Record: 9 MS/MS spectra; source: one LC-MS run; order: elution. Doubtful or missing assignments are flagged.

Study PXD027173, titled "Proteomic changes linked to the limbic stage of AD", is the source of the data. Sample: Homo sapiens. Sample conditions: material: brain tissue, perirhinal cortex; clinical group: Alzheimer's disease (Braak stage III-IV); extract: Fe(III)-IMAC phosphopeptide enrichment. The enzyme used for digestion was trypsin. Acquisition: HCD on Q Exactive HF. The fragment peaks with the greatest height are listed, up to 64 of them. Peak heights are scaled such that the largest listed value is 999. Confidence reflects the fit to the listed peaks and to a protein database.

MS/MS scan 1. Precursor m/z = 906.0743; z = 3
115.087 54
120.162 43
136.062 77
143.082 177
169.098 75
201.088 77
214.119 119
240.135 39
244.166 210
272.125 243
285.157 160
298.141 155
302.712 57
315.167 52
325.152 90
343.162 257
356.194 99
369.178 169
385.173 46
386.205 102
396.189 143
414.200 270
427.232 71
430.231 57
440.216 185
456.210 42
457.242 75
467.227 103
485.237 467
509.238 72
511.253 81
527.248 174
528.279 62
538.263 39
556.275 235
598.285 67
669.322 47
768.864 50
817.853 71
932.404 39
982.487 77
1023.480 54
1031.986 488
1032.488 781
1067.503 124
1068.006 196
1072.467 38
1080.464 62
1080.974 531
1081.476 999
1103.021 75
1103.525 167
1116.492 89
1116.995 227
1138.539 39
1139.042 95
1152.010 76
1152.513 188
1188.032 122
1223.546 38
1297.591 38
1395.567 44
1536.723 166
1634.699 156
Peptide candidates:
* AAEAAAAPAESAAPAAGEEPS(+79.97)KEEGEPK: 0.90
PTMs: phosphorylation on S21; Matched intensity: 91%; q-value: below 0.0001; Protein: Brain acid soluble protein 1 (BASP1, P80723); Position in protein: 122-149
Labelled peaks: {"y2": 244.166, "y4": 430.231, "y9": 1080.464, "y12": 1395.567, "y15": 1634.699, "y15++": 817.853, "y18++": 932.404, "y21++": 1080.974, "y22++": 1116.492, "y23++": 1152.010, "b2": 143.082, "b3": 272.125, "b4": 343.162, "b5": 414.200, "b6": 485.237, "b7": 556.275, "y9-H3PO4": 982.487, "y12-H3PO4": 1297.591, "y15-H3PO4": 1536.723, "y15-H3PO4++": 768.864, "y21-H3PO4++": 1031.986, "y21-NH3++": 1072.467, "y22-H3PO4++": 1067.503, "y23-H3PO4++": 1103.021, "y24-H3PO4++": 1138.539, "b4-H2O": 325.152, "b5-H2O": 396.189, "b6-H2O": 467.227, "b7-H2O": 538.263, "b26-H3PO4++": 1188.032, "a2": 115.087, "a4": 315.167, "a5": 386.205, "a6": 457.242, "a7": 528.279, "internal-AP": 169.098, "internal-AE": 201.088, "internal-AAA": 214.119, "internal-AAP": 240.135, "internal-AAAA": 285.157, "internal-PAE": 298.141, "internal-APAE": 369.178, "internal-PAES": 385.173, "internal-PAESA": 456.210, "internal-PAESAA": 527.248, "y21-H3PO4++ isotope": 1032.488, "y22-H3PO4++ isotope": 1068.006, "y21++ isotope": 1081.476, "y23-H3PO4++ isotope": 1103.525, "y22++ isotope": 1116.995, "y24-H3PO4++ isotope": 1139.042, "y23++ isotope": 1152.513}

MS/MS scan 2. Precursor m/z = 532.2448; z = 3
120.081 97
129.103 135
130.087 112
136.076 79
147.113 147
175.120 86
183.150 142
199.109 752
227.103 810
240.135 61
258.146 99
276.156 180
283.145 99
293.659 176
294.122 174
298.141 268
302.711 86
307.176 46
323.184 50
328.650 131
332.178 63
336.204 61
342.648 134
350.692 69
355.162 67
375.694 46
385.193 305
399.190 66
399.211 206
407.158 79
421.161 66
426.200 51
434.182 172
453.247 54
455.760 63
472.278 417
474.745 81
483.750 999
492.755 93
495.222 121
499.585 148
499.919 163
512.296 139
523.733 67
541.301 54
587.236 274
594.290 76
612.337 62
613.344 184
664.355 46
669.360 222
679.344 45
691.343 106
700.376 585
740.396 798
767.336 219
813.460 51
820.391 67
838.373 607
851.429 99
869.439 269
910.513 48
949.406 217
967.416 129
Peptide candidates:
* DEREGPINAES(+79.97)LGK: 0.90
PTMs: phosphorylation on S11; Matched intensity: 15%; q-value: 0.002; Protein: SUN domain-containing ossification factor (SUCO, Q9UBS9); Position in protein: 60-73
Labelled peaks: {"y1": 147.113, "b5": 587.236, "b5++": 294.122, "b6++": 342.648, "b7++": 399.190, "y1-H2O": 129.103, "y1-NH3": 130.087, "y5-H3PO4++": 258.146, "y6-H3PO4++": 293.659, "y13-H3PO4++": 691.343, "precursor-H3PO4+++": 499.585, "precursor-H3PO4+++ isotope": 499.919}

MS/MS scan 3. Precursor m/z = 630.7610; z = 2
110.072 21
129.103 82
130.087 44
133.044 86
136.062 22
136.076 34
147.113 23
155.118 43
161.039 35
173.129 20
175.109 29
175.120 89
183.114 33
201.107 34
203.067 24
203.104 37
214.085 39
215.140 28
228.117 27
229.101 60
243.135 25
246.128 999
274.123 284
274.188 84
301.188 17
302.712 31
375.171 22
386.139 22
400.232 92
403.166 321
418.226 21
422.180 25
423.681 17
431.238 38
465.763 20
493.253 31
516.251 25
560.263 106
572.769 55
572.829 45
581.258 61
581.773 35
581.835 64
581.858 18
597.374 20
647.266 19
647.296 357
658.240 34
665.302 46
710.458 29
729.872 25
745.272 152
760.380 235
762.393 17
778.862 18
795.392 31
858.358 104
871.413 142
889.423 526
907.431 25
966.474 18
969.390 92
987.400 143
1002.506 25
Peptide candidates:
* C(+57.02)IELSC(+57.02)GS(+79.97)VR: 0.99
PTMs: carbamidomethylation on C1, carbamidomethylation on C6 and phosphorylation on S8; Matched intensity: 73%; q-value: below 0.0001; Protein: Sodium/potassium-transporting ATPase subunit alpha-2 (ATP1A2, P50993); Position in protein: 457-466
Labelled peaks: {"y1": 175.120, "y2": 274.188, "y5": 658.240, "y6": 745.272, "y7": 858.358, "y8": 987.400, "b2": 274.123, "b3": 403.166, "b4": 516.251, "y4-H3PO4": 400.232, "y5-H3PO4": 560.263, "y6-H3PO4": 647.296, "y7-H3PO4": 760.380, "y8-H3PO4": 889.423, "y8-H2O": 969.390, "y9-H3PO4": 1002.506, "a1": 133.044, "a2": 246.128, "a3": 375.171, "precursor-H3PO4++": 581.773, "internal-IE-CO": 215.140, "internal-IE": 243.135}

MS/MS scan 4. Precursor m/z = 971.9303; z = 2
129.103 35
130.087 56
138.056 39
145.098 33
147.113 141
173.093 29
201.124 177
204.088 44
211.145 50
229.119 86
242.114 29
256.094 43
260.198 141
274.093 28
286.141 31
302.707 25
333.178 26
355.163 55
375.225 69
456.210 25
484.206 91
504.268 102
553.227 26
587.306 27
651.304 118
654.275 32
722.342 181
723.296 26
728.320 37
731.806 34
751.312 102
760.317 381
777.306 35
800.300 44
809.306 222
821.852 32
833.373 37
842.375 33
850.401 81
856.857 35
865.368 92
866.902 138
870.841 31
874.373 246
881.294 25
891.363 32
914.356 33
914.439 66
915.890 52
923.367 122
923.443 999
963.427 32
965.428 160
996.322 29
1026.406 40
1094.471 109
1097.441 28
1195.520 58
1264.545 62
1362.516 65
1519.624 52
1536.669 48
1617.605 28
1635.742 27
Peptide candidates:
* LPVGSQC(+57.02)SVDLES(+79.97)ASGEK: 0.30
* LPVGSQC(+57.02)SVDLESAS(+79.97)GEK: 0.25
Labelled peaks under the best match: {"y1": 147.113, "y3": 333.178, "b2": 211.145, "y1-H2O": 129.103, "y1-NH3": 130.087, "y10-NH3": 1097.441, "precursor-NH3++": 963.427}

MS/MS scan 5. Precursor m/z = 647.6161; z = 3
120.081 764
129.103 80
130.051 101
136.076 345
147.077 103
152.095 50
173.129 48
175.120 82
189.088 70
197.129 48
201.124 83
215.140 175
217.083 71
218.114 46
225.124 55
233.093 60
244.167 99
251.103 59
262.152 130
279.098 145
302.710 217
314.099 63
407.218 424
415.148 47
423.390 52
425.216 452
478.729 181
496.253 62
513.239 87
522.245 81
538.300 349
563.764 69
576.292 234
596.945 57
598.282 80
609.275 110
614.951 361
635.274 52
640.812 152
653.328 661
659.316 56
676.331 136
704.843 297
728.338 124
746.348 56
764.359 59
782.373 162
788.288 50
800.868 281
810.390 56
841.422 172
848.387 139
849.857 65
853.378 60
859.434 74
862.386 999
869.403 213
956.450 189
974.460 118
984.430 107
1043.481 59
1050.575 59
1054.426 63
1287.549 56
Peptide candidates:
* ELDRYS(+79.97)LDSEDLYSR: 0.99
PTMs: phosphorylation on S6; Matched intensity: 39%; Protein: SH3 and multiple ankyrin repeat domains protein 2 (SHANK2, Q9UPX8); Position in protein: 955-969
Labelled peaks: {"y1": 175.120, "y2": 262.152, "y3": 425.216, "y4": 538.300, "y5": 653.328, "y6": 782.373, "y7": 869.403, "y8": 984.430, "y13++": 849.857, "y6-H2O": 764.359, "y13-H3PO4++": 800.868, "b2-H2O": 225.124, "b4-H2O": 496.253, "b5-H2O": 659.316, "b6-H3PO4": 746.348, "b7-H3PO4": 859.434, "b8-H3PO4": 974.460, "b8-H2O": 1054.426, "a2": 215.140, "precursor-H3PO4+++": 614.951, "imm Y": 136.076}

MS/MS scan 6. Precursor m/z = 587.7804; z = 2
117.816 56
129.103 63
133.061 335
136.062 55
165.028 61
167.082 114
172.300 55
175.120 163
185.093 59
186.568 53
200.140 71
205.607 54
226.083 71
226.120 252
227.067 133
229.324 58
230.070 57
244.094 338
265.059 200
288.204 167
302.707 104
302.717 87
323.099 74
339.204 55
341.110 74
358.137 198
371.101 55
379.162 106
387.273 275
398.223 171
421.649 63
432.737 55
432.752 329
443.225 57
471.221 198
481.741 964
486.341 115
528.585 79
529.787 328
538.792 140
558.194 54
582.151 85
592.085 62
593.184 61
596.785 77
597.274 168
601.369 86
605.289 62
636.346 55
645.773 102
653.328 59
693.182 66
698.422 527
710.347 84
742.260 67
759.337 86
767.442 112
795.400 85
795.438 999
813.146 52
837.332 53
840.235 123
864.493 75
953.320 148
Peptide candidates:
* (-17.03)-QTPS(+79.97)PDVVLR: 0.99
PTMs: cyclisation to pyroglutamate on the N-terminus and phosphorylation on S4; Matched intensity: 34%; Protein: LIM and calponin homology domains-containing protein 1 (LIMCH1, Q9UPQ0); Position in protein: 214-223
Labelled peaks: {"y1": 175.120, "y2": 288.204, "y3": 387.273, "y4": 486.341, "y5": 601.369, "y6": 698.422, "y8++": 481.741, "y7-H3PO4": 767.442, "y8-H3PO4": 864.493, "y8-H3PO4++": 432.752, "b4-H3PO4": 379.162, "a2": 185.093, "precursor-H3PO4++": 538.792}

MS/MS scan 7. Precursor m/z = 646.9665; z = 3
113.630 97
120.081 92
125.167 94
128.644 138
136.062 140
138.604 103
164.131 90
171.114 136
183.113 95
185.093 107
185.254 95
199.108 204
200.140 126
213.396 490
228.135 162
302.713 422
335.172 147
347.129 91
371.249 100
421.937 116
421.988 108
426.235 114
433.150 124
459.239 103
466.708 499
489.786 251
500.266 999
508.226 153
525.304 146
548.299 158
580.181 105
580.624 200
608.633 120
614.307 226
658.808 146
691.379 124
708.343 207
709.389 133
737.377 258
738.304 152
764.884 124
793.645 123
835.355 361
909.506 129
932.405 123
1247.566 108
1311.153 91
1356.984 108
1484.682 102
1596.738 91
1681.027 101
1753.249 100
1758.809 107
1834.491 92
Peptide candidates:
* TPNIVTTVT(+79.97)PPGT(+79.97)PPMR: 0.85
* TPNIVTT(+79.97)VTPPGT(+79.97)PPMR: 0.10
PTMs: phosphorylation on T9 and phosphorylation on T13; Matched intensity: 50%; Protein: Kinase suppressor of Ras 2 (KSR2, Q6VAB6); Position in protein: 264-280
Labelled peaks under the best match: {"y4": 500.266, "y6": 738.304, "y7": 835.355, "y8": 932.405, "y8++": 466.708, "b2": 199.108, "b4": 426.235, "b5": 525.304, "y7-H3PO4": 737.377, "y9-H3PO4++": 508.226, "y12-H3PO4++": 658.808, "y13-H3PO4++": 708.343, "y14-H3PO4++": 764.884, "b7-H2O": 709.389, "b9-H3PO4": 909.506, "a2": 171.114, "precursor-H3PO4+++": 614.307, "internal-NI-CO": 200.140, "internal-NI": 228.135, "internal-T(+79.97)PPG": 433.150}

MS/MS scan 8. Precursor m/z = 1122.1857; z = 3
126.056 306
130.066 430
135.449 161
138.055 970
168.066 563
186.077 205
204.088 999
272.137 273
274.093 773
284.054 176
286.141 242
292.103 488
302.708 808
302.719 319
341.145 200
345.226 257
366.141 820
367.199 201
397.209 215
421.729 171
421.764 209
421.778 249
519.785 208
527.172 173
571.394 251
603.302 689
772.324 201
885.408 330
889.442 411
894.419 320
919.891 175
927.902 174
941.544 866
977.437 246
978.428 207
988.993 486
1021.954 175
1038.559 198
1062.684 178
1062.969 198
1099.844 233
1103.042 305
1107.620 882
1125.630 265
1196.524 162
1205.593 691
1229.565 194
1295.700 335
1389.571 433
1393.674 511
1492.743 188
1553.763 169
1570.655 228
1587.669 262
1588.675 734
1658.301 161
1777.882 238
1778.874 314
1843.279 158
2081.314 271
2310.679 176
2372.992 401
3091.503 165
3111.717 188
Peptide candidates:
* RDPSSNDINGGM(+15.99)EPTPSTVSTPS(+79.97)PSADLLGLR: 0.85
PTMs: oxidation on M12 and phosphorylation on S23; Matched intensity: 37%; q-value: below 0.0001; Protein: AP-2 complex subunit alpha-1 (AP2A1, O95782); Position in protein: 633-664
Labelled peaks: {"y3": 345.226, "y5": 571.394, "y9": 941.544, "y11": 1205.593, "y11++": 603.302, "y13": 1393.674, "y14": 1492.743, "y17": 1777.882, "y17++": 889.442, "b2": 272.137, "b7": 772.324, "b8": 885.408, "b13": 1389.571, "b15": 1587.669, "y11-H3PO4": 1107.620, "y13-H3PO4": 1295.700, "b12-CH4SO": 1196.524, "b15-NH3": 1570.655, "b18-H2O++": 927.902, "b19-H2O++": 977.437, "internal-TPS": 286.141, "y17 isotope": 1778.874}

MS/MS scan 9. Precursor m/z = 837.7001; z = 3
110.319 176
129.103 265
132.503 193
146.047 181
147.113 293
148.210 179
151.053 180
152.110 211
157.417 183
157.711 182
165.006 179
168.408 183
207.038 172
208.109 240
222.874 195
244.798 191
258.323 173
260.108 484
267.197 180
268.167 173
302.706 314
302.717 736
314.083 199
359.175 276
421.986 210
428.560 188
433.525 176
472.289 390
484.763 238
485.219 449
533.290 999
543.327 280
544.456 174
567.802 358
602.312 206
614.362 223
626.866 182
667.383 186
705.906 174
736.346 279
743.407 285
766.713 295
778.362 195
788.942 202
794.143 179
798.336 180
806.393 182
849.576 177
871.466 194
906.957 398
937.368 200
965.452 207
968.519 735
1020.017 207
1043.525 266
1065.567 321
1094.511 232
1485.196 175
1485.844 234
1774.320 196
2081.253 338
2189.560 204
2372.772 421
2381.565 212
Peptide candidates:
* VC(+57.02)VGS(+79.97)PPGPGFGSS(+79.97)PPGAEAAPSLR: 0.90
* VC(+57.02)VGS(+79.97)PPGPGFGS(+79.97)SPPGAEAAPSLR: 0.05
PTMs: carbamidomethylation on C2, phosphorylation on S5 and phosphorylation on S14; Matched intensity: 34%; Protein: Serine/threonine-protein kinase ULK2 (ULK2, Q8IYT8); Position in protein: 767-791
Labelled peaks under the best match: {"y4": 472.289, "y5": 543.327, "y6": 614.362, "y7": 743.407, "y9": 871.466, "y10": 968.519, "y10++": 484.763, "y11": 1065.567, "y11++": 533.290, "b2": 260.108, "b3": 359.175, "y12-H3PO4++": 567.802, "b5-H3PO4": 485.219, "b8-H3PO4": 736.346, "b12-H3PO4": 1094.511}